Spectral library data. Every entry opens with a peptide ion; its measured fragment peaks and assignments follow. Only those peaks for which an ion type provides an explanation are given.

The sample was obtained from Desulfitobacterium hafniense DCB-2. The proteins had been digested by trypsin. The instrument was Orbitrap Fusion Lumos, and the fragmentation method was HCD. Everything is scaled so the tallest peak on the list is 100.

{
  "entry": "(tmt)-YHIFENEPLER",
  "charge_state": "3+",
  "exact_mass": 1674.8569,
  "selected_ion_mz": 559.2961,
  "mz": [102.055, 110.072, 120.081, 158.093, 175.120, 183.150, 211.145, 216.099, 226.083, 230.171, 243.135, 244.094, 249.125, 257.654, 265.651, 277.120, 287.137, 304.163, 322.194, 340.189, 365.241, 391.163, 393.236, 395.729, 400.221, 417.248, 460.250, 497.274, 502.301, 514.301, 517.272, 530.296, 615.385, 625.334, 643.344, 643.381, 740.362, 757.388, 790.449, 868.420, 886.431, 919.493, 1016.476, 1033.500],
  "height": [2, 7, 20, 2, 17, 4, 3, 1, 3, 10, 2, 3, 4, 3, 14, 4, 3, 4, 6, 4, 8, 2, 31, 3, 2, 5, 3, 9, 19, 41, 3, 100, 5, 4, 5, 17, 3, 19, 3, 5, 16, 2, 2, 17],
  "assignment": ["imm. E", "imm. H", "imm. F", "y1-NH3", "y1", "int PL-CO", "int PL", "int EN-CO", "int EN-H2O", "cleaved tag", "int LE", "int EN", "int FE-CO", "y4++", "b2++", "int FE", "y2-NH3", "y2", "b3++", "int EPL", "a1", "int FEN", "b1", "b4++", "y3-NH3", "y3", "b5++", "y4-NH3", "a2", "y4", "b6++", "b2", "a3", "y5-H2O", "y5", "b3", "y6-NH3", "y6", "b4", "y7-H2O", "y7", "b5", "y8-NH3", "y8"]
}
Chance of being right: 99%

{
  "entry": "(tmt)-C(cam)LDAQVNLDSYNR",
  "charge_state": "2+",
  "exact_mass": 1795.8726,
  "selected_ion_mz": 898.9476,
  "mz": [112.087, 136.076, 158.093, 175.119, 200.104, 200.140, 214.119, 223.108, 228.135, 229.119, 230.171, 251.103, 272.136, 289.163, 362.207, 390.202, 430.194, 435.200, 452.227, 475.292, 503.287, 521.249, 522.233, 539.259, 618.314, 637.260, 654.286, 689.351, 767.370, 789.414, 817.410, 864.386, 881.413, 888.482, 916.479, 980.481, 1030.521, 1108.541, 1143.605, 1162.550, 1179.578, 1258.633, 1294.604, 1407.686],
  "height": [4, 17, 8, 28, 7, 6, 4, 15, 8, 4, 45, 7, 21, 6, 34, 45, 4, 7, 6, 8, 11, 5, 6, 100, 84, 4, 6, 26, 5, 15, 63, 6, 8, 5, 19, 8, 16, 7, 5, 5, 42, 9, 9, 9],
  "assignment": ["imm. R-NH3", "imm. Y", "y1-NH3", "y1", "int AQ", "int QV-CO", "int VN", "int SY-CO", "int QV", "int LD", "cleaved tag", "int SY", "y2-NH3", "y2", "a1", "b1", "int NLDS", "y3-NH3", "y3", "a2", "b2", "y4-H2O", "y4-NH3", "y4", "b3", "y5-NH3", "y5", "b4", "y6", "a5", "b5", "y7-NH3", "y7", "a6", "b6", "y8", "b7", "y9", "b8", "y10-NH3", "y10", "b9", "y11", "y12"]
}
Chance of being right: 99%

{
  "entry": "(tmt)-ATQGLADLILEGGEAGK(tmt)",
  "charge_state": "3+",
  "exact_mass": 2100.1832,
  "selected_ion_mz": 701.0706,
  "mz": [102.055, 187.072, 199.181, 215.140, 227.176, 230.171, 243.135, 244.094, 300.156, 301.208, 357.178, 376.278, 402.257, 433.299, 504.337, 530.316, 587.338, 615.369, 633.380, 683.396, 690.401, 729.413, 747.423, 771.459, 858.456, 876.466, 886.487, 971.575, 989.551, 999.571, 1084.660, 1102.635, 1112.656, 1225.740],
  "height": [1, 5, 2, 3, 2, 10, 4, 2, 4, 2, 3, 8, 3, 33, 25, 7, 30, 1, 7, 1, 13, 1, 31, 8, 4, 15, 100, 3, 11, 46, 2, 2, 14, 2],
  "assignment": ["imm. E", "int AD", "int LI-CO", "int LE-CO", "int LI", "cleaved tag", "int LE", "int EGG", "int LAD", "b1", "int GLAD", "y1", "b2", "y2", "y3", "b3", "b4", "y4-H2O", "y4", "b5-NH3", "y5", "y6-H2O", "y6", "b6", "y7-H2O", "y7", "b7", "a8", "y8", "b8", "a9", "y9", "b9", "b10"]
}
Chance of being right: 99%

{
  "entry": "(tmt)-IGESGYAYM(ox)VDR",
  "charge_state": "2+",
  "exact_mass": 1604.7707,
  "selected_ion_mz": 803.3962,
  "mz": [136.076, 158.093, 175.119, 230.171, 273.120, 290.147, 315.261, 343.256, 372.189, 389.216, 400.277, 472.254, 501.325, 529.320, 616.353, 655.361, 673.374, 706.353, 771.396, 808.443, 836.438, 869.419, 879.479, 907.475, 926.440, 1013.470, 1042.543, 1070.538, 1142.514, 1153.575, 1199.535],
  "height": [21, 5, 47, 64, 6, 4, 18, 12, 3, 4, 6, 5, 8, 13, 4, 3, 18, 4, 100, 27, 29, 3, 8, 45, 4, 17, 28, 18, 3, 11, 37],
  "assignment": ["imm. Y", "y1-NH3", "y1", "cleaved tag", "y2-NH3", "y2", "a1", "b1", "y3-NH3", "y3", "b2", "y4-CH4SO", "a3", "b3", "b4", "b5-H2O", "b5", "y6-CH4SO", "parent-CH4SO++", "a6", "b6", "y7-CH4SO", "a7", "b7", "y8-CH4SO", "y9-CH4SO", "a8", "b8", "y10-CH4SO", "b9-CH4SO", "y11-CH4SO"]
}
Chance of being right: 99%